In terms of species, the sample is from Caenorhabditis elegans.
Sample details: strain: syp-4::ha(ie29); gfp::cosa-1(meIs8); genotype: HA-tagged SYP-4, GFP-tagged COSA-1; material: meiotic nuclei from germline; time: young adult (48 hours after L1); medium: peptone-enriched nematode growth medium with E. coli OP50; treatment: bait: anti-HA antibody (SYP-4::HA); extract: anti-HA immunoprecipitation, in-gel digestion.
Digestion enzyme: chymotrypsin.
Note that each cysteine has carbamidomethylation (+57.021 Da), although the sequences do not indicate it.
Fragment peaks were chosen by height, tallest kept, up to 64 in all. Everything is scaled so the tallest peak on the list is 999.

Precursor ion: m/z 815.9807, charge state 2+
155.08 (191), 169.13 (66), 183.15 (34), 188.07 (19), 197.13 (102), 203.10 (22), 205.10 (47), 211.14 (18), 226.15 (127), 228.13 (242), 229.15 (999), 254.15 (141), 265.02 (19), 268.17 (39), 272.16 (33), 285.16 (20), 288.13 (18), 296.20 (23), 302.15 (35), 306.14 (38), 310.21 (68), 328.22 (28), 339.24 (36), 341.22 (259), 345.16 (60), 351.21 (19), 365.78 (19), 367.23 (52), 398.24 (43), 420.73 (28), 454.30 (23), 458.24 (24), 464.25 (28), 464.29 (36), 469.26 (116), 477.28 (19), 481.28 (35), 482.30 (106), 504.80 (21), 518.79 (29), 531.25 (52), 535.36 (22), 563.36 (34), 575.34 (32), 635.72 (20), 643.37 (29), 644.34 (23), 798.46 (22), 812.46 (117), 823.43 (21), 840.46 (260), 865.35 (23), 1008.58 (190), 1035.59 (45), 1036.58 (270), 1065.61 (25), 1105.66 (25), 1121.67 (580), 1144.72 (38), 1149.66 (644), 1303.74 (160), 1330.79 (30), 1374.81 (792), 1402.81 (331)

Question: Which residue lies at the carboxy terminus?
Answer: L/I, that is, leucine or isoleucine.

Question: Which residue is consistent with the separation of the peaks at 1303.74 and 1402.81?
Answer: The distance between the peaks is 99.07, which fits the residue mass of valine (V), 99.07.

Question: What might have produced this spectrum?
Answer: TESGRIPVPVLPGVPL
Match confidence: firm
Other candidates: none

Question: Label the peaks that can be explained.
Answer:
* 155.08 = int. PG
* 169.13 = int. PV-CO
* 197.13 = int. PV
* 203.10 = a2
* 211.14 = y2-H2O
* 229.15 = y2
* 254.15 = int. PGV
* 268.17 = int. LPG
* 296.20 = int. VPV
* 310.21 = y3-H2O
* 328.22 = y3
* 351.21 = int. PGVP
* 367.23 = y4-H2O
* 420.73 = b8++
* 464.29 = int. PVLPG
* 469.26 = b9++
* 482.30 = y5
* 518.79 = b10++
* 531.25 = b5
* 563.36 = int. PVLPGV
* 575.34 = b11++
* 643.37 = b13-H2O++
* 644.34 = b6
* 812.46 = a8
* 823.43 = b8-NH3
* 840.46 = b8
* 1008.58 = a10
* 1036.58 = b10
* 1121.67 = a11
* 1149.66 = b11
* 1303.74 = b13
* 1374.81 = a14
* 1402.81 = b14

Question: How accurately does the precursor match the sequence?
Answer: The calculated value is m/z 815.9800, and the resulting error is +0.9 ppm.

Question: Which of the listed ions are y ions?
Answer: y2, y3 and y5.

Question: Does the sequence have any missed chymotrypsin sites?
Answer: Count: 0.

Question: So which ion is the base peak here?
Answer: m/z 229.15 corresponds to y2, i.e. the last 2 residues (PL), charge 1+.